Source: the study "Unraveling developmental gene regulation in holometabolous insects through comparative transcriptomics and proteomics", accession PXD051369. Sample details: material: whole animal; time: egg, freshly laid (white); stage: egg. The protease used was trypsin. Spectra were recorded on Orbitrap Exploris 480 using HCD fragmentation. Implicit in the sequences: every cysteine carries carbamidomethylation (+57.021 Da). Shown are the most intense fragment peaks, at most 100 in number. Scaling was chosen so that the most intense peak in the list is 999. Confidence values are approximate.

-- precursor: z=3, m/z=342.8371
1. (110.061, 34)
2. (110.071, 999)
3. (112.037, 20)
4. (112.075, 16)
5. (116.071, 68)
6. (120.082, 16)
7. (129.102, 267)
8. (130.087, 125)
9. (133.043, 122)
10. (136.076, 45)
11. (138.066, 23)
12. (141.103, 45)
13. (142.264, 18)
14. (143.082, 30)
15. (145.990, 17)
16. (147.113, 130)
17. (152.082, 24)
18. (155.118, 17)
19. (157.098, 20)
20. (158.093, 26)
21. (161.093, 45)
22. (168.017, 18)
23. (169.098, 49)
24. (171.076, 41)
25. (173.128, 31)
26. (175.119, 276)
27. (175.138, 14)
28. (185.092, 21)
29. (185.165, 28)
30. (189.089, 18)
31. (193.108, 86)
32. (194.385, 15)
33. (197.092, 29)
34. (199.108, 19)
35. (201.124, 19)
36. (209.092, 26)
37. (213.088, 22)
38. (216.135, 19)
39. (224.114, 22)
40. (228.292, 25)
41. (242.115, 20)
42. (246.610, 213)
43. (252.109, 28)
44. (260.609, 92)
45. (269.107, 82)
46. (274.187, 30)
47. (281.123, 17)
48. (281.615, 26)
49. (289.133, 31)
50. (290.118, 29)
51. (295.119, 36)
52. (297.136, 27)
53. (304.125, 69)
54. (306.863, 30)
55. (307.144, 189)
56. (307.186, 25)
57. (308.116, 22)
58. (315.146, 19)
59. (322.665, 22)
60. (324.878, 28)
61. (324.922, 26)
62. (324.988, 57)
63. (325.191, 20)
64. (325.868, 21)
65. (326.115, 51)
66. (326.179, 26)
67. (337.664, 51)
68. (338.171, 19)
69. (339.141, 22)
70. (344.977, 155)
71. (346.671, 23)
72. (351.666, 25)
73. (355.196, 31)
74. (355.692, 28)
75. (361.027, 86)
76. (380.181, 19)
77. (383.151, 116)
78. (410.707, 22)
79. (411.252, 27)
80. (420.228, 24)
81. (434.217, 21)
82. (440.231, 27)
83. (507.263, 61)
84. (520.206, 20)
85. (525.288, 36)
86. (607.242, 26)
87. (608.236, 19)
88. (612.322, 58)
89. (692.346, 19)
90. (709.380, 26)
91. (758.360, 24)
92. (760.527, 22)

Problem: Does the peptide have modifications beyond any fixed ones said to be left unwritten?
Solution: No reportable modification.

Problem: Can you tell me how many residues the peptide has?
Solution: A total of 9 residues.

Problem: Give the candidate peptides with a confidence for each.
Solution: STEPSNHVR
Posterior probability: 99%

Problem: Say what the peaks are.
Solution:
* 110.071 = Imm-H
* 158.093 = y1-NH3
* 161.093 = a2
* 171.076 = b2-H2O
* 175.119 = y1
* 189.089 = b2
* 274.187 = y2
* 339.141 = int(SNH)
* 346.671 = y6-NH3²⁺
* 355.196 = y6²⁺
* 410.707 = y7-H2O²⁺
* 411.252 = y3
* 525.288 = y4
* 612.322 = y5
* 692.346 = y6-NH3
* 709.380 = y6

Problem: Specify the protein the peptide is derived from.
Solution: Importin N-terminal domain-containing protein (A0A8R2R6G2), residues 189 to 197 (shared; other genes: 1).

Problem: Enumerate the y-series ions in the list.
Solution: y1, y2, y3, y4, y5 and y6.